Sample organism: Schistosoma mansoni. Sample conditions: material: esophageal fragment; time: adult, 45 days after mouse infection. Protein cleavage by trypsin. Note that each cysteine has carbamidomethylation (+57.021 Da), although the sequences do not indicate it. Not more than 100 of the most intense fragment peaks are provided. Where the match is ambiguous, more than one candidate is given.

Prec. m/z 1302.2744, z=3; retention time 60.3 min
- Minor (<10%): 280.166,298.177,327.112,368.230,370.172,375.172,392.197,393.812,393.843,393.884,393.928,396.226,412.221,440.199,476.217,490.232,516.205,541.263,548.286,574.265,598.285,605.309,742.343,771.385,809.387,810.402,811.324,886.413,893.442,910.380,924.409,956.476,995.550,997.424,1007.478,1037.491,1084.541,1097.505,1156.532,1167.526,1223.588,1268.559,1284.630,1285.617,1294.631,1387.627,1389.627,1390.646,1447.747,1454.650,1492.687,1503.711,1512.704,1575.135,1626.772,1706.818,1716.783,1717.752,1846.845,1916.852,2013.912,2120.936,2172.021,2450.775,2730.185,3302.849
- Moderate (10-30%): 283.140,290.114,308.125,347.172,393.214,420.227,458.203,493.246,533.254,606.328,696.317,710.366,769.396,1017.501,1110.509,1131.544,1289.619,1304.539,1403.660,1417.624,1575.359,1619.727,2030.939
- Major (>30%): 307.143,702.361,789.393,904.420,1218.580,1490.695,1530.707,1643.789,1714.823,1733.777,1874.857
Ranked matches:
#1 YSGLSVDTNDDHLLLACPSINESNASNIDSPGQICK: almost certain, 99%
Mods: only the fixed ones | Elemental formula: C162H258N46O62S2 | Calculated monoisotopic mass: 3903.7891 Da | Precursor error: +3.1 ppm | Share of listed intensity explained: 71% | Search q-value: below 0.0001 | Protein match: DUF5736 domain-containing protein (A0A3Q0KQF3) | Protein positions: 244-279 | Taxon: Schistosoma mansoni | Residues the ladder does not order: Y1-G3, L4-H12, P18-S19, C35-K36
Explained peaks:
mz,ion
702.361,y6+
789.393,y7+
904.420,y8+
1218.580,y11+
1714.823,b16+
1733.777,y16+
1530.707,b14+
1490.695,y14+
1874.857,b17+
1643.789,b15+
307.143,y2+
1289.619,y12+
1417.624,b13+
2030.939,y19+
1131.544,y10+
1017.501,y9+
290.114,b3-H2O+
420.227,y3+
1403.660,y13+
308.125,b3+
1304.539,b12+
283.140,internal PGQ
1619.727,y15+
458.203,internal CPSI
541.263,internal PSINE
412.221,internal PSIN
605.309,y5+
2013.912,y19-NH3+
1492.687,b28-NH3++
1916.852,y18-NH3+
396.226,internal PGQI
2172.021,b20+
548.286,y4+
1512.704,b14-H2O+
771.385,y7-H2O+
298.177,internal PSI
490.232,b5-H2O+
1846.845,y17+
1387.627,b26++
280.166,internal PSI-H2O
1626.772,b15-NH3+
370.172,internal SPGQ
1389.627,a13+
886.413,y8-H2O+